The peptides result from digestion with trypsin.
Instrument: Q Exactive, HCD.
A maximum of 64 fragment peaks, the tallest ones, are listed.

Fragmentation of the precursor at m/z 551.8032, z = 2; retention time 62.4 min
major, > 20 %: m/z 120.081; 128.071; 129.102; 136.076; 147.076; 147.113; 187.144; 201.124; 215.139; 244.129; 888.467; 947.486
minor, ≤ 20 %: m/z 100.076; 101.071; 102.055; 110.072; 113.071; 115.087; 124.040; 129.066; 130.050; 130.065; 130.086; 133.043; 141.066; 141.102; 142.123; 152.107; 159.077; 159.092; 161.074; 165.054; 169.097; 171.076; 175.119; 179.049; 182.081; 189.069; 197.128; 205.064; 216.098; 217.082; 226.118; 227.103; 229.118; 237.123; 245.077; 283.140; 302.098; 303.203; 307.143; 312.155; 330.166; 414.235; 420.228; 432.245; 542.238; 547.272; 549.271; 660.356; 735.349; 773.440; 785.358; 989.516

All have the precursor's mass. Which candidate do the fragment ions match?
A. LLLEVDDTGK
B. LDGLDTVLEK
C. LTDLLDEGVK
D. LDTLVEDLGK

Best fit: C
Count the b and y ions that match: 2 for A, 3 for B, 10 for C and 7 for D.

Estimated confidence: 0.99
Fragment assignments:
- 147.11: y1
- 303.20: y3
- 432.25: y4
- 547.27: y5
- 660.36: y6
- 773.44: y7
- 888.47: y8
- 989.52: y9
- 215.14: b2
- 330.17: b3
- 129.10: y1-H2O
- 130.09: y1-NH3
- 414.24: y4-H2O
- 197.13: b2-H2O
- 312.16: b3-H2O
- 187.14: a2
- 302.10: int(DEG)
- 102.06: immonium E